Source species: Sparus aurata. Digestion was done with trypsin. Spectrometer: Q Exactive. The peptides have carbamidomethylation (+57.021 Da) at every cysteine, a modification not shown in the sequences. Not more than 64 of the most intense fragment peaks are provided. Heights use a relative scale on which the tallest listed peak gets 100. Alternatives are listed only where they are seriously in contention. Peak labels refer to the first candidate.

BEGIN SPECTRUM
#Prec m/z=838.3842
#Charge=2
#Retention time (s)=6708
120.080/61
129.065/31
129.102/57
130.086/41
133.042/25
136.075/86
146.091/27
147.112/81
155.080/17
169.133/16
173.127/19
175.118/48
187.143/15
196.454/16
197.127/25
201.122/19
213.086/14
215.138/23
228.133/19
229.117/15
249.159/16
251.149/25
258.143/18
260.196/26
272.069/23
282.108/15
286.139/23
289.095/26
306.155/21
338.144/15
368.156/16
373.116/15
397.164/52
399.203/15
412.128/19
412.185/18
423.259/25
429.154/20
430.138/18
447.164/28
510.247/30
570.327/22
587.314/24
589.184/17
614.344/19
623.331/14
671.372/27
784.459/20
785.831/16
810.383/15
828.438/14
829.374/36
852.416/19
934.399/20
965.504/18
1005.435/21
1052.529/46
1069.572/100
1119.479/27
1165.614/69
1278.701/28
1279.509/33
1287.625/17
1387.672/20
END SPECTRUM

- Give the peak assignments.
  147.112: y1 +K | 260.196: y2 +I | 423.259: y3 +Y | 570.327: y4 +F | 671.372: y5 +T | 784.459: y6 +I | 1069.572: y9 +PGM | 1387.672: y12 +TGC | 289.095: b2 +QC | 447.164: b4 +TG | 129.102: y1-H2O | 130.086: y1-NH3 | 272.069: b2-NH3 | 373.116: b3-NH3 | 429.154: b4-H2O | 430.138: b4-NH3 | 589.184: b5-H2O | 829.374: prec-H2O 2+ | 155.080: internal PG | 187.143: internal IT-CO | 197.127: internal IT-H2O | 215.138: internal IT | 399.203: internal PGMI | 412.185: internal TFY | 120.080: Imm-F | 133.042: Imm-C(cam) | 136.075: Imm-Y

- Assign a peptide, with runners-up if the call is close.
  1. QCTGCPGMITFYIK (0.99)

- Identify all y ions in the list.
  y1, y2, y3, y4, y5, y6, y9 and y12.

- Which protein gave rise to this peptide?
  Cystathionine gamma-lyase (CTH, A0A671Z3D7), residues 311 to 324.

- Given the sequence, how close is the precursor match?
  The error is -1.8 ppm, given a calculated m/z of 838.3857.